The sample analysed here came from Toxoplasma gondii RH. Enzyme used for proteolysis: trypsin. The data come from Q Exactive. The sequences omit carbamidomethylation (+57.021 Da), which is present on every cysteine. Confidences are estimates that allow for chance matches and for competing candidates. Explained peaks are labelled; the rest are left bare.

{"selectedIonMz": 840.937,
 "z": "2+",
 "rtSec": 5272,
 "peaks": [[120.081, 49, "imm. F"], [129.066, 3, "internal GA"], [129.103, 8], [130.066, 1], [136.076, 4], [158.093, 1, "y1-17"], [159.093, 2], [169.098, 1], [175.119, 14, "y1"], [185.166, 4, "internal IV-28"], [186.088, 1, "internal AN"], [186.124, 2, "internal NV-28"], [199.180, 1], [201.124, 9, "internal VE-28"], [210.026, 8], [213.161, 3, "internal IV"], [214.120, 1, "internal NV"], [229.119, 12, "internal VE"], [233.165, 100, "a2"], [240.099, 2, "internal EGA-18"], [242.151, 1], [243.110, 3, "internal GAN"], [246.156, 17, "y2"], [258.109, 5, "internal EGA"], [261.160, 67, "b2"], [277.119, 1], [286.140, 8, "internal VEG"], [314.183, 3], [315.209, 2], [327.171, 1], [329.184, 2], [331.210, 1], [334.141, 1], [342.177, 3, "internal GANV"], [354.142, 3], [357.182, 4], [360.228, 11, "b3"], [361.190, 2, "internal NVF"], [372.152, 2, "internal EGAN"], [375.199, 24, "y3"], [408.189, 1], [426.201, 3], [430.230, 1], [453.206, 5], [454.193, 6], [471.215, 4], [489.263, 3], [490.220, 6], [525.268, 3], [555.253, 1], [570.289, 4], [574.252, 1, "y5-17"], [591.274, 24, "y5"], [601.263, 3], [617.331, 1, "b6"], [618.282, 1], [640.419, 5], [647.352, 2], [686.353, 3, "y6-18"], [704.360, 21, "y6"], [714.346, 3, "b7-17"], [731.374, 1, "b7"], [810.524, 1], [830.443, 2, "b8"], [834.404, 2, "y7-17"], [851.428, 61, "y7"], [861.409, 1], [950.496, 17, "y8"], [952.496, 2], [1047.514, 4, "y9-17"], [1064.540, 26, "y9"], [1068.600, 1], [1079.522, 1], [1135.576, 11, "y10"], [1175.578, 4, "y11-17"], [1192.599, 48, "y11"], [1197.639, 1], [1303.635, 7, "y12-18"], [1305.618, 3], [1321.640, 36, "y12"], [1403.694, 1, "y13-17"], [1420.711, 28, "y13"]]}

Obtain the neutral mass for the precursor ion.
M = (m/z − 1.00728) × 2 = 1679.859 Da.

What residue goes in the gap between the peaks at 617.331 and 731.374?
Gap: 114.043 | Match: asparagine (N) | Residue mass: 114.043

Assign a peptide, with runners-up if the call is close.
  FIVEGANVFITDEAR, 99%